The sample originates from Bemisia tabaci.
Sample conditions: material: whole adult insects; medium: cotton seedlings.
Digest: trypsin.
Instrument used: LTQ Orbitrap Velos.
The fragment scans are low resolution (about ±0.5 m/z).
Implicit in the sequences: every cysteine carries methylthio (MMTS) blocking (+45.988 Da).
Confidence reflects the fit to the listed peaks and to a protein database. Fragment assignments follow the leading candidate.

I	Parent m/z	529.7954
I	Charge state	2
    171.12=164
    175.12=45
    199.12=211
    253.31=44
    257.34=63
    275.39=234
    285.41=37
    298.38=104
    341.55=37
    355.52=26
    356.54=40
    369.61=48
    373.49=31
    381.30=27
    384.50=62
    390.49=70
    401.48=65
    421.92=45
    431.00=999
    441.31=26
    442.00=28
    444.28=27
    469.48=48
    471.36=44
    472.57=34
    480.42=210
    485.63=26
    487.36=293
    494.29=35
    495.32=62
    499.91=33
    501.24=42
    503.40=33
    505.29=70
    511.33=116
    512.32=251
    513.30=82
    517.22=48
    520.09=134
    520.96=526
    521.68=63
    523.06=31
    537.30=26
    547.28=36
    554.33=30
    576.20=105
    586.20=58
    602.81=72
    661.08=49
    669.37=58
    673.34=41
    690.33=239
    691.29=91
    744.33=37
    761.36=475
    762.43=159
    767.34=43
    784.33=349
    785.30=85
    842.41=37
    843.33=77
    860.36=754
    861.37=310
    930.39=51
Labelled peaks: 275.39 is y2, 505.29 is y4, 576.20 is y5, 690.33 is y6, 761.36 is y7, 860.36 is y8, 431.00 is y8++, 480.42 is y9++, 199.12 is b2, 298.38 is b3, 554.33 is b6, 669.37 is b7, 784.33 is b8, 487.36 is y4-H2O, 673.34 is y6-NH3, 744.33 is y7-NH3, 842.41 is y8-H2O, 843.33 is y8-NH3, 537.30 is b6-NH3, 767.34 is b8-NH3, 171.12 is a2, 520.96 is p-H2O++, 691.29 is y6 iso1, 762.43 is y7 iso1, 785.30 is b8 iso1, 861.37 is y8 iso1
Suggested sequence: VVVANADDKK, very high, 99%
Modifications: none